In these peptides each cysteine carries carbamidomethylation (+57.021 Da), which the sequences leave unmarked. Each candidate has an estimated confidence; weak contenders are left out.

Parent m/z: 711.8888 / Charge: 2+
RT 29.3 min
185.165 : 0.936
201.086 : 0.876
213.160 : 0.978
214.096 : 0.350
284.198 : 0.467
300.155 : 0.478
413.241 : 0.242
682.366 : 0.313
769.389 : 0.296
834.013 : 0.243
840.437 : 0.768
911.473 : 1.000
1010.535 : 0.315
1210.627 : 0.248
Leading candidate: LVAEVAASPTTHAR
Confidence: 99%
PTMs: none; Precursor mass error: +0.3 ppm; Intensity explained: 92%; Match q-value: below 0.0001; Observed mass: 1421.763 Da; Order not shown by the fragments: L1-V2, P9-R14
Ion assignments:
185.165 : 0.936 a2
201.086 : 0.876 int AE
213.160 : 0.978 b2
214.096 : 0.350 n/a
284.198 : 0.467 b3
300.155 : 0.478 int VAE
413.241 : 0.242 b4
682.366 : 0.313 y6
769.389 : 0.296 y7
834.013 : 0.243 n/a
840.437 : 0.768 y8
911.473 : 1.000 y9
1010.535 : 0.315 y10
1210.627 : 0.248 y12

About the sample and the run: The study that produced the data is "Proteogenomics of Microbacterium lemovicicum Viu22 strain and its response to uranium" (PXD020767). The sample under study is from Microbacterium sp. LEw-1055. Conditions of this sample: strain: Viu22. The digestion used trypsin. Run on Q Exactive HF.